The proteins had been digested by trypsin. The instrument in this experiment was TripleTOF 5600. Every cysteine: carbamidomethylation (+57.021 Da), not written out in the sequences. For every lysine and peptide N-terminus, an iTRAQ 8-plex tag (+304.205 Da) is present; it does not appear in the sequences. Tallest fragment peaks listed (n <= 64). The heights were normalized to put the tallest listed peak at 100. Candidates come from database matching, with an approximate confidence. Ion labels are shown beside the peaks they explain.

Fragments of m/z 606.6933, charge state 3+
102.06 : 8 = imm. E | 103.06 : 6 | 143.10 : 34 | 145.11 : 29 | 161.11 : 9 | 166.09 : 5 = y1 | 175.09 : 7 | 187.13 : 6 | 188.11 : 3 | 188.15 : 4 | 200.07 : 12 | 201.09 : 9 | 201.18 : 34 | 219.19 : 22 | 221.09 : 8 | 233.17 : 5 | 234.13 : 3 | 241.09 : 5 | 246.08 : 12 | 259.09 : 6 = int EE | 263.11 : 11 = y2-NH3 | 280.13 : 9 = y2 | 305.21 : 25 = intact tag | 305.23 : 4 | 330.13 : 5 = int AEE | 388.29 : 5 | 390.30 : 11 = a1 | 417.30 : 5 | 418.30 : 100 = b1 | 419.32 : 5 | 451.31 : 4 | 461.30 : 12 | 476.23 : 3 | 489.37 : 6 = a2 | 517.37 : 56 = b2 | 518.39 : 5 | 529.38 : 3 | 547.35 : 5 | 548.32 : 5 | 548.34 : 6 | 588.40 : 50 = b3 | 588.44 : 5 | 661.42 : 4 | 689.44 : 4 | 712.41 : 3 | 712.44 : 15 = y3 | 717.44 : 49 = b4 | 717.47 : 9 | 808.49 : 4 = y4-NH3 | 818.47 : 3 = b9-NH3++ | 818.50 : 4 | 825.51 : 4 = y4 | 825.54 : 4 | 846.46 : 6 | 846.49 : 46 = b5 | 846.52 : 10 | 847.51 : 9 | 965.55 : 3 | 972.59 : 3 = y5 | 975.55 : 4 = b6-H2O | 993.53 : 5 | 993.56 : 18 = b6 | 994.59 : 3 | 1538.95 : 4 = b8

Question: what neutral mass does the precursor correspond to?
1817.058 Da, calculated as (m/z − 1.00728) × 3.

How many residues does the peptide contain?
The peptide is 10 residues long.

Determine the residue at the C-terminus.
Phenylalanine, symbol F.

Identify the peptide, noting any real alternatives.
IVAEEFLKNF - high

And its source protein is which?
Actin-related protein 2/3 complex subunit 4 (Arpc4, P59999), residues 159 to 168.

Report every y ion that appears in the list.
y1, y2, y3, y4 and y5.

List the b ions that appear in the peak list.
b1, b2, b3, b4, b5, b6 and b8.

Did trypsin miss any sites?
1 (after K8).